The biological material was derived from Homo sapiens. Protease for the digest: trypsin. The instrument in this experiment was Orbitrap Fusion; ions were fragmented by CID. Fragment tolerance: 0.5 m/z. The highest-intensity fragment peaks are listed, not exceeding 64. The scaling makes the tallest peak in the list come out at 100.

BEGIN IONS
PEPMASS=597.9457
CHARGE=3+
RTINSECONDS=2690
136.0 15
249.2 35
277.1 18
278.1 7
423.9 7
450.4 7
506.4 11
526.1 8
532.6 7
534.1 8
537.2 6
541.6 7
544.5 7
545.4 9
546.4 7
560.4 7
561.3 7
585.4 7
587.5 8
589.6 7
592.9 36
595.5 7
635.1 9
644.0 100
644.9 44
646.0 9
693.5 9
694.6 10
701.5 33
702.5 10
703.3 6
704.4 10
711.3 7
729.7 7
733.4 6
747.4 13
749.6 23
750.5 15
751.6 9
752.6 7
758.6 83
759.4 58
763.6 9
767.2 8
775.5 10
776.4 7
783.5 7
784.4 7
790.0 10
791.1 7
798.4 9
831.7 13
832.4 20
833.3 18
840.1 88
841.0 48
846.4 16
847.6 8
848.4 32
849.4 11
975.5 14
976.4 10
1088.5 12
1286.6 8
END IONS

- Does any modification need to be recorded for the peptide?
  Yes. Present: carbamidomethylation on C10.

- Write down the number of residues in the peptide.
  15 amino acid residues.

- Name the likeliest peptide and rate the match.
  IYNDPTLEVC[+57.0215]HSESK [0.99]

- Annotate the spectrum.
  * 136.0 = immonium Y
* 249.2 = a2
* 277.1 = b2
* 450.4 = y4
* 560.4 = y14^3+
* 585.4 = b5-H2O
* 595.5 = y10^2+
* 644.0 = y11^2+
* 701.5 = y12^2+
* 704.4 = b6
* 747.4 = y6
* 758.6 = y13^2+
* 840.1 = y14^2+
* 846.4 = y7
* 847.6 = y7 iso1
* 975.5 = y8
* 976.4 = y8 iso1
* 1088.5 = y9
* 1286.6 = y11

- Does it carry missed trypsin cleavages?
  Missed cleavages: none.

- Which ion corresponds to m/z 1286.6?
  m/z 1286.6 is identified as y11, representing the last 11 residues (PTLEVCHSESK), charge 1+.

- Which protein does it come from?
  Transcription initiation factor TFIID subunit 2 (TAF2, Q6P1X5), residues 85 to 99.